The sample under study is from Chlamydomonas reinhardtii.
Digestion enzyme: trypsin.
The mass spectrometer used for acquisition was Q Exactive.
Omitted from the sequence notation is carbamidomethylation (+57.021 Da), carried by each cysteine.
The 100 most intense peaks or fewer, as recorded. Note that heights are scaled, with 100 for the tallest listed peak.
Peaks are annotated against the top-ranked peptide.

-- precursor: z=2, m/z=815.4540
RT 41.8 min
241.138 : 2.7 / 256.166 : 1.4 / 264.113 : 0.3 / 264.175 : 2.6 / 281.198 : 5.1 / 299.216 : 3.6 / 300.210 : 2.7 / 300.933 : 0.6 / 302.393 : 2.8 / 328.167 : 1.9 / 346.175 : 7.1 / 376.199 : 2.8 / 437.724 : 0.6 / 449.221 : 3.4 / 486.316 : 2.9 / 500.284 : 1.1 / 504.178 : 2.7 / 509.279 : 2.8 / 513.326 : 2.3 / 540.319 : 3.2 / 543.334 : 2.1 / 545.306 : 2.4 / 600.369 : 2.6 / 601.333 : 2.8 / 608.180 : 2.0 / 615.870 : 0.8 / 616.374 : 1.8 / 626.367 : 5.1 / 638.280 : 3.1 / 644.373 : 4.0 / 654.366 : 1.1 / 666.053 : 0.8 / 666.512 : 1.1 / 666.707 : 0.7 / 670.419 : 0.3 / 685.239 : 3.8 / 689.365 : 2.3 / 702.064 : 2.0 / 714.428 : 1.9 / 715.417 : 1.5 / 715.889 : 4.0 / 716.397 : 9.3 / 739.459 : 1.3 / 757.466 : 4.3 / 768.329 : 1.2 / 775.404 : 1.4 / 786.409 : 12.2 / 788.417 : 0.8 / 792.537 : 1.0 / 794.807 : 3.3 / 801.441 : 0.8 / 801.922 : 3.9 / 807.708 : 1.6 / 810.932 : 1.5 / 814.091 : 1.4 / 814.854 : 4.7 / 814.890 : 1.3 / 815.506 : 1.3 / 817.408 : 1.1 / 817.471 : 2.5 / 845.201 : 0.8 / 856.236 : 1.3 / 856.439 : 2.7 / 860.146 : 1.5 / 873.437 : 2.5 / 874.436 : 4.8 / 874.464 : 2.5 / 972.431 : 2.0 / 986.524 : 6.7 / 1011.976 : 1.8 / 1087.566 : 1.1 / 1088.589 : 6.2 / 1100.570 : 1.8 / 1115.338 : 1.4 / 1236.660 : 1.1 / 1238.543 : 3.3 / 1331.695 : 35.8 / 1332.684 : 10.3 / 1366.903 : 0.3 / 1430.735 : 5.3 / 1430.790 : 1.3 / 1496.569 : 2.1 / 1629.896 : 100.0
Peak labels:
545.31: y4+
689.37: y6+
786.41: y7+
873.44: y8+
986.52: y9+
1087.57: y10+
1331.70: y12+
1430.79: y13+
715.89: y13++
543.33: b5+
644.37: b6+
757.47: b7+
281.20: b3-H2O+
626.37: b6-H2O+
739.46: b7-H2O+
1629.90: p+
328.17: PFT-H2O internal
346.18: PFT internal
Plausible peptides:
1) AKVPFTISPGSEQIR (0.99)
Chemical formula: C73H120N20O22
Monoisotopic mass: 1628.8886 Da
Precursor error: +3.0 ppm
Intensity explained: 57%
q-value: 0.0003
Source protein: Aconitate hydratase, mitochondrial (CHLRE_01g042750v5, A0A2K3E7I5)
Location: 451-465
Measured neutral mass: 1628.893 Da
Order not fixed by the main ion series: A1-K2, P4-F5, G10-S11, E12-R15